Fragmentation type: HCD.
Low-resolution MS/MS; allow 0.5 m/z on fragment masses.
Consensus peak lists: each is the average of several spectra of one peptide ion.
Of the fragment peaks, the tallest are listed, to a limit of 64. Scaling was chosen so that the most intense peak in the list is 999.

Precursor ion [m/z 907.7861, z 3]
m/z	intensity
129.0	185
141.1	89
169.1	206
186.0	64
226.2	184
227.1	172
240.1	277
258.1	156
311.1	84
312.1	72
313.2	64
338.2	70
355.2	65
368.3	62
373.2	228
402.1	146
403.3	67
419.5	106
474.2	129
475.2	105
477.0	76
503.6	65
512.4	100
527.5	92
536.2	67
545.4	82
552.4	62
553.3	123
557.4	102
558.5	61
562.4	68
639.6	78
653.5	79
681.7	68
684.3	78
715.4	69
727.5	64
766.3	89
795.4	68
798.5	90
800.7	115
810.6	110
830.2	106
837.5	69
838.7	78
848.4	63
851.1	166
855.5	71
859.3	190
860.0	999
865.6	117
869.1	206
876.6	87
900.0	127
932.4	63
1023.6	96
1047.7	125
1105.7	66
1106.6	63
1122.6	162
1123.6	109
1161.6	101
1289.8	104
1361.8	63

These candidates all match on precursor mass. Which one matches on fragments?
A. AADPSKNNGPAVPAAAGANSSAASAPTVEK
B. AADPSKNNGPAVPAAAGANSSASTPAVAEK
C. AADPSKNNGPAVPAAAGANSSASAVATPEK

Option C.

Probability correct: 99%
Labelled peaks: 240.1 -> b3-H2O | 373.2 -> y3 | 1122.6 -> b12 | 258.1 -> b3 | 474.2 -> y4 | 1047.7 -> y11 | 553.3 -> b6-NH3 | 800.7 -> y18 2+ | 1123.6 -> b12 13C | 1289.8 -> y14 | 1161.6 -> y12 | 512.4 -> b11 2+ | 1023.6 -> b11 | 798.5 -> b8 | 876.6 -> y20-H2O 2+ | 545.4 -> y5 | 684.3 -> b7 | 477.0 -> b10 2+ | 837.5 -> b9-H2O | 715.4 -> y7 | 681.7 -> b15 2+ | 1361.8 -> b15 | 552.4 -> b6-H2O